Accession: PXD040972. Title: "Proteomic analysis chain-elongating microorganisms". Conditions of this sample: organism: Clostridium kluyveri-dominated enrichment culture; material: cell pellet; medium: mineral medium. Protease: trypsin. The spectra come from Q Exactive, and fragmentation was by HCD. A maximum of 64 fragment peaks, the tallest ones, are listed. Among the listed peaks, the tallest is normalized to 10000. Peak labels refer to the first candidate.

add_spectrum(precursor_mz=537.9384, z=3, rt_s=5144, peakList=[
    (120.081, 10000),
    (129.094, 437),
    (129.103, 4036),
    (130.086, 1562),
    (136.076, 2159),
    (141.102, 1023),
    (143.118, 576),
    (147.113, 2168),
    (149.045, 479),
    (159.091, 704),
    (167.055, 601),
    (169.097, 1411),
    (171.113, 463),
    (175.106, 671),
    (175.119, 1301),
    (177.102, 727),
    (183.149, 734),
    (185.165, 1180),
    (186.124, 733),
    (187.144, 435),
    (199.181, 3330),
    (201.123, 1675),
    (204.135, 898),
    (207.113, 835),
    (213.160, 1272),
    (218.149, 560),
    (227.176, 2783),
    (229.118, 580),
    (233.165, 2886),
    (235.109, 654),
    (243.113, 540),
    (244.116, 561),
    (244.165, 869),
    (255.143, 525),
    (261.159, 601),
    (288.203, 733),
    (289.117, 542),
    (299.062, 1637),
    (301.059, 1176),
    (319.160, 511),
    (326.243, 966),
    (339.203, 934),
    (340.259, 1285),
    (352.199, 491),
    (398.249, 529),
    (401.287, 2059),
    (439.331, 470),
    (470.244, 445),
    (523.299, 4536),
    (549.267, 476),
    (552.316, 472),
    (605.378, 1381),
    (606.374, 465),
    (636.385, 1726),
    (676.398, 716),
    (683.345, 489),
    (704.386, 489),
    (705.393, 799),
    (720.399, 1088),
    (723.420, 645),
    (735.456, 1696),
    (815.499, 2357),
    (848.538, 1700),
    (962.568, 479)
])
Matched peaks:
immonium F	120.081
y3+	401.287
b2-NH3+	169.097
y5+	605.378
y1+	175.119
y6+	720.399
b2+	186.124
y2+	288.203
b3-H2O+	255.143
b5+	549.267
Interpretation: GKSFEVDEDGFLLR
Chance of being right: 99%
Modified residues: none
Monoisotopic mass: 1610.7940 Da
Intensity explained: 24%
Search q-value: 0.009
Neutral mass: 1610.793 Da
Order taken from the database: G1-K2, S3-E5, V6-E8, G10-F11